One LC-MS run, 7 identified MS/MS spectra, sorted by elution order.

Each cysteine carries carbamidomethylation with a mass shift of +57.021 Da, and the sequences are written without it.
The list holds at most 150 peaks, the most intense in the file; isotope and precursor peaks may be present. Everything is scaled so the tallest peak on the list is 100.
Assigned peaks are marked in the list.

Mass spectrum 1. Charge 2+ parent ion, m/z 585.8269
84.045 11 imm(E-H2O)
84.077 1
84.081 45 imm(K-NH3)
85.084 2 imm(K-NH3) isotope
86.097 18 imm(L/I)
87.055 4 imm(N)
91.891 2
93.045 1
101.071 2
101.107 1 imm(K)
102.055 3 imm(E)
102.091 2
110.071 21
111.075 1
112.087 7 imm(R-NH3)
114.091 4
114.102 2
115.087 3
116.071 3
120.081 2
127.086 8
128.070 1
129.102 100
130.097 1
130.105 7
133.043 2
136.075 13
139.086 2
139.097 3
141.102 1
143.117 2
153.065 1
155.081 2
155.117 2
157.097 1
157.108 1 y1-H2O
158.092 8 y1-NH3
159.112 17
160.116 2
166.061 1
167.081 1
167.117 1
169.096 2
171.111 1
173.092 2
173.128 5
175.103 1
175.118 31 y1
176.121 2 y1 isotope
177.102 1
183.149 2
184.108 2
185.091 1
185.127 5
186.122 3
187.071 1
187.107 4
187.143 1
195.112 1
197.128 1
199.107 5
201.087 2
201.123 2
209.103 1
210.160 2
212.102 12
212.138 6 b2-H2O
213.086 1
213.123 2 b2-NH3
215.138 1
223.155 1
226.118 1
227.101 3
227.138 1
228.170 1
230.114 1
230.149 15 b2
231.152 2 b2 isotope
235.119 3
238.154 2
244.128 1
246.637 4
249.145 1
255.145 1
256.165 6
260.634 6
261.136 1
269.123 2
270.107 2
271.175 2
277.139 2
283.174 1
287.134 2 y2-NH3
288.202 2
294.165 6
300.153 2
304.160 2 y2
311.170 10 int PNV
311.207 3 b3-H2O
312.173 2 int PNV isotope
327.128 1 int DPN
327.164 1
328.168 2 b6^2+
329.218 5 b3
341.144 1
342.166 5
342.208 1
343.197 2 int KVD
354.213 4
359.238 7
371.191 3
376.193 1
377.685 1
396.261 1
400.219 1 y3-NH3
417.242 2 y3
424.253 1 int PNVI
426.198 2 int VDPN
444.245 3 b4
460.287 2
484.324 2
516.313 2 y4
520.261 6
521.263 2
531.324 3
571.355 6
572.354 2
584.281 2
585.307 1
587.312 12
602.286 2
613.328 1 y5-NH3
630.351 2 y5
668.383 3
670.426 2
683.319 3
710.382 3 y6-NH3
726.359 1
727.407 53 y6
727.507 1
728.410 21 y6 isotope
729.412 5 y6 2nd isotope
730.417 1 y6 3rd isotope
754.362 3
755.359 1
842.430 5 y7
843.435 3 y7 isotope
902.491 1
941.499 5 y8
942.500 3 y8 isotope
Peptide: TKVDPNVIER, probability 99%
Chemical formula: C50H87N15O17 | Precursor mass error: -1.0 ppm | Matched intensity: 43% | Protein: Hemopexin (HPX, A0A6I9I7Y0) | Organism: Vicugna pacos

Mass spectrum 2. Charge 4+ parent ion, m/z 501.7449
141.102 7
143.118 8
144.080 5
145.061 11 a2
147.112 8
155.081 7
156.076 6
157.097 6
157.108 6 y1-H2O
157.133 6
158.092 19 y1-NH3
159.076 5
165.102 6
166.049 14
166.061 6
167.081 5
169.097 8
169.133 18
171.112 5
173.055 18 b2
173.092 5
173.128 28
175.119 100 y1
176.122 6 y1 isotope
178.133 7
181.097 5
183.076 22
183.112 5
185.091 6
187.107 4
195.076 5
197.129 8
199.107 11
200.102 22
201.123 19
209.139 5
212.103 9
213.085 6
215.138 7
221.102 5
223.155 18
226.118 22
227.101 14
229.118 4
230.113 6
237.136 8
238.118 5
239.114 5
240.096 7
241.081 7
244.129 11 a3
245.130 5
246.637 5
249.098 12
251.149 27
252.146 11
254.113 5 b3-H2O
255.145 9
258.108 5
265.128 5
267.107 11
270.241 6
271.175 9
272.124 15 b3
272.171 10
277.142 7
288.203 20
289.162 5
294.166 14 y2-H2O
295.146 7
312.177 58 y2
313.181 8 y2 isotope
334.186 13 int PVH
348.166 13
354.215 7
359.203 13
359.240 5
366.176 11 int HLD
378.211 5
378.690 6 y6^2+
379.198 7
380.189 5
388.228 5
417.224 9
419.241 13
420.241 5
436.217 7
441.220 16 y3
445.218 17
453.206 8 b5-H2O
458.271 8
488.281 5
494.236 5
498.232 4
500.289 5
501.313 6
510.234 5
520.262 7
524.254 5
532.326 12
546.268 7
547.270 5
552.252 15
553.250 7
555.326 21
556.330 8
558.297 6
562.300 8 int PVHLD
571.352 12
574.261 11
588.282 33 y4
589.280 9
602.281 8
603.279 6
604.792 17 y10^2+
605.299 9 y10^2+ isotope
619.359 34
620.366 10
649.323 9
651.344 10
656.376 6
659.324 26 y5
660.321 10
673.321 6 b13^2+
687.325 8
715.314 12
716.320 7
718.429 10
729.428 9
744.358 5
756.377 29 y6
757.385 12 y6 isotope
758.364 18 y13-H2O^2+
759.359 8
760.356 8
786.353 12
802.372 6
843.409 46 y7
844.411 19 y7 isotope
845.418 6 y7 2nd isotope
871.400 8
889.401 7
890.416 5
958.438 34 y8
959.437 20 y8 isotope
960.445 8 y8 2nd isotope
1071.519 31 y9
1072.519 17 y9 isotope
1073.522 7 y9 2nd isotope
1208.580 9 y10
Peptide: DGVAQEPVHLDSPAFEHR, probability 99%
Chemical formula: C87H130N26O29 | Precursor mass error: +0.4 ppm | Matched intensity: 40% | Protein: Alpha-1B-glycoprotein isoform X1 (A1BG, A0A6J0B390) | Organism: Vicugna pacos

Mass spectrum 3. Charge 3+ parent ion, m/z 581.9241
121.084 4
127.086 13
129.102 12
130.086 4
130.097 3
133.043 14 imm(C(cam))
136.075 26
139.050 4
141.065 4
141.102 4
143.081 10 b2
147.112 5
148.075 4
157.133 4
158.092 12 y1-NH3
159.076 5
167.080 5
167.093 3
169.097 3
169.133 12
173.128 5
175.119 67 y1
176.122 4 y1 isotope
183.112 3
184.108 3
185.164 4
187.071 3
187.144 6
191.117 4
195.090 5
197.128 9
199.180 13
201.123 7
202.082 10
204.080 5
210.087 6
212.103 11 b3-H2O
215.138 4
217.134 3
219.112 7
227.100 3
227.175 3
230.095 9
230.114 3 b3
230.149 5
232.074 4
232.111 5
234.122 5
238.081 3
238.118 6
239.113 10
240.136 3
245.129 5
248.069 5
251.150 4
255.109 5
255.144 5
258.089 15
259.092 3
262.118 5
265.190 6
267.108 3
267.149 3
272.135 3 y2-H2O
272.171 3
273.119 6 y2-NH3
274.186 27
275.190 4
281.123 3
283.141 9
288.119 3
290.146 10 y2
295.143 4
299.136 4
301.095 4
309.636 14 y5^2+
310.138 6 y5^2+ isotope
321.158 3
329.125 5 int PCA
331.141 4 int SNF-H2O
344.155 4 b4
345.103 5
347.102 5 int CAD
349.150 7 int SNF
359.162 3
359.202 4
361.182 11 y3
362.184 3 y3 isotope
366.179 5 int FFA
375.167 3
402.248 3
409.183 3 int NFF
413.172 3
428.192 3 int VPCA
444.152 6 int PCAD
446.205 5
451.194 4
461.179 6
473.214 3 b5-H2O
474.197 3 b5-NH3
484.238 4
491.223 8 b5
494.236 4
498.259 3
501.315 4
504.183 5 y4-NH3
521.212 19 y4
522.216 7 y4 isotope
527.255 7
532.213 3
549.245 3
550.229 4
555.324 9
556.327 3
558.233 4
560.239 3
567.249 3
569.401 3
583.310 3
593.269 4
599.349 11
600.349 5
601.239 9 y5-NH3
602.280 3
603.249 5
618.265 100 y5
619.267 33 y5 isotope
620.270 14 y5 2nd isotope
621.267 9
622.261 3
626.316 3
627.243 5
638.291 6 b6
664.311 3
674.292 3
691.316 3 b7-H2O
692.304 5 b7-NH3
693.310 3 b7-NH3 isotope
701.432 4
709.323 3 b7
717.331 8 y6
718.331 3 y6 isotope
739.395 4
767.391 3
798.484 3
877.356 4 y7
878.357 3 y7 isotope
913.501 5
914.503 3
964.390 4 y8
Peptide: AASNFFAASCVPCADR, probability 99%
Chemical formula: C73H110N22O24S2 | Precursor mass error: -0.0 ppm | Matched intensity: 45% | Protein: Serotransferrin (LOC102544452, A0ABM5CQ71) | Organism: Vicugna pacos

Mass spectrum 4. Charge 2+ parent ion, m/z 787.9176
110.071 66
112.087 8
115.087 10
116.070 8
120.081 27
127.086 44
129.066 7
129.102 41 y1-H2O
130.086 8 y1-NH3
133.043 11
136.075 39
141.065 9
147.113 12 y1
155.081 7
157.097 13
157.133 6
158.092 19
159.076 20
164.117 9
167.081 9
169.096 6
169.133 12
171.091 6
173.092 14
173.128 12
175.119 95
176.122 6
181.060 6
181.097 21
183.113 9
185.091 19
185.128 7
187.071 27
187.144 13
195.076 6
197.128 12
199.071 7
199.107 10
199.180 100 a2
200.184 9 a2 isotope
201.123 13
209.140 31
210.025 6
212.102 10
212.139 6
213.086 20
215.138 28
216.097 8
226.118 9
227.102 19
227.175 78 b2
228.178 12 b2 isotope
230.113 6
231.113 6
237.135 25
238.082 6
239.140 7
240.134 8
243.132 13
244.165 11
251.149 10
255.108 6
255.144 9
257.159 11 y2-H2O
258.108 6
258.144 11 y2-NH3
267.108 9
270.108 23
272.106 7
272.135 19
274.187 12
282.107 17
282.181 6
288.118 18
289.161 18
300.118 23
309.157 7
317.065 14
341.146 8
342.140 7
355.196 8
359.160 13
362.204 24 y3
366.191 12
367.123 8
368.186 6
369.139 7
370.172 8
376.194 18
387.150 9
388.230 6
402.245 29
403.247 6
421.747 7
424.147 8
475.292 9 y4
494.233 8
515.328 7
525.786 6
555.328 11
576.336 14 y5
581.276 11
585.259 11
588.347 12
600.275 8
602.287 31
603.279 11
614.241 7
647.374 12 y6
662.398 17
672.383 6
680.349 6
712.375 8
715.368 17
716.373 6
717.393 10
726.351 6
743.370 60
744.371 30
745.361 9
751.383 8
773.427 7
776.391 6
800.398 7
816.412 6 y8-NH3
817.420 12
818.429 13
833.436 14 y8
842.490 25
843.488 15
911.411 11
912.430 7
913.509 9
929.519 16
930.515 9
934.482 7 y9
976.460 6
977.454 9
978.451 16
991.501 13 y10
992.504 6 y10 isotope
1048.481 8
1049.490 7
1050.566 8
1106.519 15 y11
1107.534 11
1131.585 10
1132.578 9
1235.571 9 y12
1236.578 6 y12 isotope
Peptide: ILIEDGTGEATLSQK, probability 99%
Chemical formula: C67H115N17O26 | Precursor mass error: +0.5 ppm | Matched intensity: 19% | Protein: Complement C3 (C3, A0A6I9IV73) | Organism: Vicugna pacos

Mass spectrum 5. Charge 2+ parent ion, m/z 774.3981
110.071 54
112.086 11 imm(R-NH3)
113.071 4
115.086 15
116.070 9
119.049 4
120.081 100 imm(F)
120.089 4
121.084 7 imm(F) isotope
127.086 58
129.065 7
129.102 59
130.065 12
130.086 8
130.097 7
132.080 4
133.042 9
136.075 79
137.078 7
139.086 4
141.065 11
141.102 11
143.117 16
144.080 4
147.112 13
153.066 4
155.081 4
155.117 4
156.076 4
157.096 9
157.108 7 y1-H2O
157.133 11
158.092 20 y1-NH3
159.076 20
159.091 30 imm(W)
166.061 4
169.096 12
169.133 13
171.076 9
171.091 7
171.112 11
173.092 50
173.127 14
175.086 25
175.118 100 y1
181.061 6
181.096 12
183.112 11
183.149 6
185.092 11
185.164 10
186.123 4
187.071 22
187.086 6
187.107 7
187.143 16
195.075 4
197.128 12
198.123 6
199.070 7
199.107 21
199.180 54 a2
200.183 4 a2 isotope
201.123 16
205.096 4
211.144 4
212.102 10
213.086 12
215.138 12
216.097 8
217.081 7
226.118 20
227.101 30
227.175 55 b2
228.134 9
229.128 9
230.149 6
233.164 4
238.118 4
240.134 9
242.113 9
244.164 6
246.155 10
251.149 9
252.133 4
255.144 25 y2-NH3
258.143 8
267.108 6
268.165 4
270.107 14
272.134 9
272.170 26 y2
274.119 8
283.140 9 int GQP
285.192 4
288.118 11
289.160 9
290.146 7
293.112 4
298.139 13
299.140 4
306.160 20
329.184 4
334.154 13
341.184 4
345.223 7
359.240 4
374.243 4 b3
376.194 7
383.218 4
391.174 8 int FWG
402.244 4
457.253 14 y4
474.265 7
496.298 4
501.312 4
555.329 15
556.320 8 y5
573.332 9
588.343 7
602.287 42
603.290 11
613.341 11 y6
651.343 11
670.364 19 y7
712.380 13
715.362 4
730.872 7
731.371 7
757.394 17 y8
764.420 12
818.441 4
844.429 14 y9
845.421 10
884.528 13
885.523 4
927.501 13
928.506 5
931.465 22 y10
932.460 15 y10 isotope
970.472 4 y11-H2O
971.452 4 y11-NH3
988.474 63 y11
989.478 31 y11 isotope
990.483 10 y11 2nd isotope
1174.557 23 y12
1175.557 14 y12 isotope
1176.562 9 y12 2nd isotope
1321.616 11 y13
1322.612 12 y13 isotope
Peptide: ILFWGSSSGGVGQPR, probability 99%
Chemical formula: C70H106N20O20 | Precursor mass error: -4.9 ppm | Matched intensity: 36% | Protein: Vitronectin (VTN, A0A6J0AW18) | Organism: Vicugna pacos

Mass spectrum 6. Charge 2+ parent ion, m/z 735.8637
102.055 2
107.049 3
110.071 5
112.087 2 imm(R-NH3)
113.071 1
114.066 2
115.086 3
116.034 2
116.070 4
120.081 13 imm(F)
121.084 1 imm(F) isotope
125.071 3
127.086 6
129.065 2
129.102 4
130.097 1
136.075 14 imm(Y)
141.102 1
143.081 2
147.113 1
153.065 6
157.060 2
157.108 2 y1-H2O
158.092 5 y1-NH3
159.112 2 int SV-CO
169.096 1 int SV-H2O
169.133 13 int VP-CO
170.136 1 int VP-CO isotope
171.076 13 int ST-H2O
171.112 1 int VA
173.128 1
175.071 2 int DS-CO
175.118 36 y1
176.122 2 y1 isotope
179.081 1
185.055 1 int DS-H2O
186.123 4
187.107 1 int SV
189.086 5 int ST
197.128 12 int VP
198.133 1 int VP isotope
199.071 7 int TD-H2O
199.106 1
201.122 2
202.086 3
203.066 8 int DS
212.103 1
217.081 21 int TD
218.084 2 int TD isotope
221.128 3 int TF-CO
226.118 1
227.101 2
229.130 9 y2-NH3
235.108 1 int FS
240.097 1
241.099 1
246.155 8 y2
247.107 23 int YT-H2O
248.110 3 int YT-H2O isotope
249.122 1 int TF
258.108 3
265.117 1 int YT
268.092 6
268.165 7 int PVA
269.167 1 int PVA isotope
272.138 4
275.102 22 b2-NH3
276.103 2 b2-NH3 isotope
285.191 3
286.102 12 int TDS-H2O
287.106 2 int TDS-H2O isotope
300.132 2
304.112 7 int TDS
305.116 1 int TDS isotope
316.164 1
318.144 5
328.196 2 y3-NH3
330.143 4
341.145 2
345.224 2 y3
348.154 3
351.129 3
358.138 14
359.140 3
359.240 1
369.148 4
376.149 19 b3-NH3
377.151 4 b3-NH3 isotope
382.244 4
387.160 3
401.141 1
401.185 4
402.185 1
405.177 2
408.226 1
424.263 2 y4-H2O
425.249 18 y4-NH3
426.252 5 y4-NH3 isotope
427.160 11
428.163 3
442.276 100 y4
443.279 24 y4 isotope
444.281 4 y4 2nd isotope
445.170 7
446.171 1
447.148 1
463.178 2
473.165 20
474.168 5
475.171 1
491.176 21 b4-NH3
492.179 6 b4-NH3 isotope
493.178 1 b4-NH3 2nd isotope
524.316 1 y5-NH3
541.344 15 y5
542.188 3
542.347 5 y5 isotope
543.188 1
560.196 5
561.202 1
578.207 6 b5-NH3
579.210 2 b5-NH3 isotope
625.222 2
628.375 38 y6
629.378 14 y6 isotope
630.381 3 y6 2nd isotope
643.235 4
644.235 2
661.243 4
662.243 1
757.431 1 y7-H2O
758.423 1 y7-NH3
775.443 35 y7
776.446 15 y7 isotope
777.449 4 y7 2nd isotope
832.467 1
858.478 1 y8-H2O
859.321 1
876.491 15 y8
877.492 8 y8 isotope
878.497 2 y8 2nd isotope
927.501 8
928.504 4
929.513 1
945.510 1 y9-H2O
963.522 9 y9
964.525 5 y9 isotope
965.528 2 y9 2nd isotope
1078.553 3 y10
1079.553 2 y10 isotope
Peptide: QYTDSTFSVPVAR, probability 99%
Chemical formula: C65H99N17O22 | Precursor mass error: -1.5 ppm | Matched intensity: 74% | Protein: Ceruloplasmin (CP, A0A6J0AHM4) | Organism: Vicugna pacos

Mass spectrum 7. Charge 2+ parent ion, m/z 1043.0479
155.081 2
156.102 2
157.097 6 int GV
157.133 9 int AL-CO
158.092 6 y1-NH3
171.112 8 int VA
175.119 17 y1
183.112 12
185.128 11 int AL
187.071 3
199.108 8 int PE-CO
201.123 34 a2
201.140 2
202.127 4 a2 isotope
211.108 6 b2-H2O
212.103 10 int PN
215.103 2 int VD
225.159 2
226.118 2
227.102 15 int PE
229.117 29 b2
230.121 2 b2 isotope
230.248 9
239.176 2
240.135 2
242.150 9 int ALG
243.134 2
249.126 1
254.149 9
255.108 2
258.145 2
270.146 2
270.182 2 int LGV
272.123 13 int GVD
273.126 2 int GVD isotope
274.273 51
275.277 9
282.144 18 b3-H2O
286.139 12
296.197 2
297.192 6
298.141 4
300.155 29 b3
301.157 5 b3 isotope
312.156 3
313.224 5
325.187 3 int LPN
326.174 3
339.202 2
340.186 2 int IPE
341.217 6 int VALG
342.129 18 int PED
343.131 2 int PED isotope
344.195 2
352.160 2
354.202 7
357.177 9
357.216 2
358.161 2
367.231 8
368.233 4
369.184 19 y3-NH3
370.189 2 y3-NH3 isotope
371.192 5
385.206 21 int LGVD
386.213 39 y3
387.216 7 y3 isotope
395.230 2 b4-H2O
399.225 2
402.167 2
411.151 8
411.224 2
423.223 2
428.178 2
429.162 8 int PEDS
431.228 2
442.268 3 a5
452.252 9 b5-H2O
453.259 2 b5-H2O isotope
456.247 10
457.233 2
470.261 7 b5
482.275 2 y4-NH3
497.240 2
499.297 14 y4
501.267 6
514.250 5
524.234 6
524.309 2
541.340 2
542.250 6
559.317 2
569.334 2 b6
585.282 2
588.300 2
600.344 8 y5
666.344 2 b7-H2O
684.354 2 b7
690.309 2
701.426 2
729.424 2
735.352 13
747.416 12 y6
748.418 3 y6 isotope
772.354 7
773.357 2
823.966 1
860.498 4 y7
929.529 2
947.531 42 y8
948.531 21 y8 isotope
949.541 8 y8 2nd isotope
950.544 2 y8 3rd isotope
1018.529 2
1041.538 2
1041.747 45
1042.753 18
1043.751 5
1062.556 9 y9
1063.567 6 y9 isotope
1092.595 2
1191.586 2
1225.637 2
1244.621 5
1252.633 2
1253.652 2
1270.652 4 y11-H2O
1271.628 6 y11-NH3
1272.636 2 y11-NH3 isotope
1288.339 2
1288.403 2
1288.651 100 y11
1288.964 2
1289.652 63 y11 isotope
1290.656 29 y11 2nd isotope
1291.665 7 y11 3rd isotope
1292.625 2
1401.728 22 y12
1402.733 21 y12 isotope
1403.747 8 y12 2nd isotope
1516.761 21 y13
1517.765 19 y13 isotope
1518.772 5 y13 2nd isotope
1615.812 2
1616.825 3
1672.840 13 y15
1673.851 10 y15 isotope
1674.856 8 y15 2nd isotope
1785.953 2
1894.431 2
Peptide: EVALGVDIPEDSIFTLPNR, probability 99%
Chemical formula: C93H149N23O31 | Precursor mass error: +1.1 ppm | Matched intensity: 69% | Protein: Protein AMBP (AMBP, A0A6I9IF74) | Organism: Vicugna pacos

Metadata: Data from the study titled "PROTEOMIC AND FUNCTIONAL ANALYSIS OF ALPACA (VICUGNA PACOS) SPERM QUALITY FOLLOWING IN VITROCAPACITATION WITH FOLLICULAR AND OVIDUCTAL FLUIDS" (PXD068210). Derived from Vicugna pacos. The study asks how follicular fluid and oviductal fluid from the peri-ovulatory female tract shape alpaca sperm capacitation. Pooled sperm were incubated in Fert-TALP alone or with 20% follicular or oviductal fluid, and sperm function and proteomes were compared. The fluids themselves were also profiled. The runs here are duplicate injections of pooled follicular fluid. Conditions of this sample: material: follicular fluid; time: preovulatory (7-9 mm follicles). Protease: trypsin. The instrument was Q Exactive, and the fragmentation method was HCD.